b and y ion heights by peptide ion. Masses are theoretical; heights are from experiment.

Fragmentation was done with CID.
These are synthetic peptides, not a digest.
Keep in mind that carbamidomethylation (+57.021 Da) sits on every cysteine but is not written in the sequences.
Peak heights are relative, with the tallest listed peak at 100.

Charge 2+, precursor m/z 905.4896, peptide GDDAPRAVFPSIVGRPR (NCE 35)
    612.274   1 b6
    677.907   6 y12²⁺
    726.433   5 y13²⁺
    761.952   100 y14²⁺
    769.907   6 b15²⁺
    818.434   9 b16²⁺
    819.465   97 y15²⁺
    881.532   2 y8
    929.448   1 b9
    1198.705   2 y11
    1382.706   1 b14
    1538.807   1 b15

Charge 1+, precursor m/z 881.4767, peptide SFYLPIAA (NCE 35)
    371.229   88 y4
    398.171   10 b3
    484.313   11 y5
    511.255   13 b4
    608.308   7 b5
    647.376   8 y6
    721.392   41 b6
    792.429   100 b7

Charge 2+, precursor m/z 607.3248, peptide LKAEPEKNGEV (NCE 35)
    242.186   17 b2
    313.223   6 b3
    386.695   6 y7²⁺
    418.193   2 y4
    442.266   38 b4
    451.217   2 y8²⁺
    484.264   3 b9²⁺
    539.319   9 b5
    546.288   12 y5
    548.785   100 b10²⁺
    550.783   16 y10²⁺
    668.361   10 b6
    772.384   93 y7
    796.456   11 b7
    901.426   11 y8
    967.521   8 b9
    972.463   77 y9

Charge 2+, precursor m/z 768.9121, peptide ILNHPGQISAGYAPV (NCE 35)
    215.139   3 y2
    286.176   8 y3
    478.277   2 b4
    577.298   2 y6
    626.328   5 b12²⁺
    655.828   1 y13²⁺
    661.846   28 b13²⁺
    664.330   4 y7
    710.373   9 b14²⁺
    760.410   3 b7
    873.494   10 b8
    960.526   4 b9
    1031.563   7 b10
    1059.547   3 y11
    1088.585   3 b11
    1251.648   27 b12
    1322.685   100 b13

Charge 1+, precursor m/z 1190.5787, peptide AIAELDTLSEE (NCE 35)
    385.208   2 b4
    498.292   5 b5
    578.267   2 y5
    613.319   7 b6
    693.294   6 y6
    714.367   36 b7
    806.378   7 y7
    827.451   100 b8
    914.483   32 b9
    935.420   5 y8
    1006.458   10 y9
    1043.526   41 b10

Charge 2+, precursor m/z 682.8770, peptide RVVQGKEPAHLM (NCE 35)
    263.142   4 y2
    355.245   1 b3
    400.201   5 y3
    483.304   4 b4
    551.809   63 b10²⁺
    568.291   14 y5
    608.352   100 b11²⁺
    668.420   8 b6
    797.463   21 b7
    882.450   2 y8
    965.553   9 b9
    1102.612   1 b10

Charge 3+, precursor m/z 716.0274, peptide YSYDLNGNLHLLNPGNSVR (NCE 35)
    251.103   8 b2
    315.172   4 y6²⁺
    372.193   2 y7²⁺
    475.262   1 y4
    529.193   8 b4
    532.284   2 y5
    553.807   3 y10²⁺
    589.267   3 b10²⁺
    610.349   5 y11²⁺
    629.337   28 y6
    642.277   5 b5
    645.809   4 b11²⁺
    667.370   4 y12²⁺
    695.881   29 y13²⁺
    702.351   6 b12²⁺
    743.379   18 y7
    752.903   50 y14²⁺
    756.320   3 b6
    759.373   9 b13²⁺
    809.445   37 y15²⁺
    856.464   8 y8
    866.958   52 y16²⁺
    927.384   1 b8
    948.490   100 y17²⁺
    969.548   4 y9
    992.006   27 y18²⁺
    1040.468   2 b9
    1106.607   2 y10